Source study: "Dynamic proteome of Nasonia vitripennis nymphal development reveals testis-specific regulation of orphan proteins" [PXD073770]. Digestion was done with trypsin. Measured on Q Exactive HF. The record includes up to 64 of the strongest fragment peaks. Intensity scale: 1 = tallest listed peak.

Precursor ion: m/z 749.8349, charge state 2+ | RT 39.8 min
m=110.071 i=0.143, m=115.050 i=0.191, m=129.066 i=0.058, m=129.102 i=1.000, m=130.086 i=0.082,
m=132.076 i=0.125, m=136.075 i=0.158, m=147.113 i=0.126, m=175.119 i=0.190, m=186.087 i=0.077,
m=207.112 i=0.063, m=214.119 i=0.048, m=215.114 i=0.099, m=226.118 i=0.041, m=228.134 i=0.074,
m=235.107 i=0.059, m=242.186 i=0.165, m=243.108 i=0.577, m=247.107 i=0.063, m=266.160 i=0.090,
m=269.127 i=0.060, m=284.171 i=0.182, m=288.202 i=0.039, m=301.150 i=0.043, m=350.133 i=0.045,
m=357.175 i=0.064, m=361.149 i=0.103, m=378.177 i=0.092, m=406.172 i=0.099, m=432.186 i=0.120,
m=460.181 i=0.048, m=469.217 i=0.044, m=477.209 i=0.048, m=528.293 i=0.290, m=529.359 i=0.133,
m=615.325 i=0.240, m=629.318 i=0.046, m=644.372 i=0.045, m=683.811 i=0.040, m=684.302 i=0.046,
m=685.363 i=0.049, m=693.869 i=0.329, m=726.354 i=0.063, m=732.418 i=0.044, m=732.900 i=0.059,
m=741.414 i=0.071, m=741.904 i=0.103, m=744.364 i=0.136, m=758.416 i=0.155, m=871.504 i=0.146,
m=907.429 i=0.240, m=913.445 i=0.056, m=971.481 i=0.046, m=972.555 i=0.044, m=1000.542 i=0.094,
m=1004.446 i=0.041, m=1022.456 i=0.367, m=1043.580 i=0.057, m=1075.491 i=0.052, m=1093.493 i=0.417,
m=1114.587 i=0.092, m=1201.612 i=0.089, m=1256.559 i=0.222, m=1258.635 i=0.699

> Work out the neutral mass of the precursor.
Neutral mass: 1497.655 Da; formula: (m/z − 1.00728) × 2.

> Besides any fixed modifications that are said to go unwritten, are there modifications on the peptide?
No, nothing to report.

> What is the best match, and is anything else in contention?
  GGQYADYESPFHK	0.99

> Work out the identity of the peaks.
{"y1": 147.113, "y2": 284.171, "y4": 528.293, "y5": 615.325, "y6": 744.364, "y7": 907.429, "y8": 1022.456, "y9": 1093.493, "y10": 1256.559, "b2": 115.050, "b3": 243.108, "b4": 406.172, "b5": 477.209, "y1-18": 129.102, "y1-17": 130.086, "y2-18": 266.160, "y6-18": 726.354, "y8-18": 1004.446, "y9-18": 1075.491, "y11-18^2": 683.811, "y11-17^2": 684.302, "b5-17": 460.181, "a3": 215.114, "a4": 378.177, "internal-GQ": 186.087, "internal-YA-28": 207.112, "internal-YA": 235.107, "internal-YAD": 350.133, "internal-SPFH": 469.217, "imm(H)": 110.071, "imm(Y)": 136.075}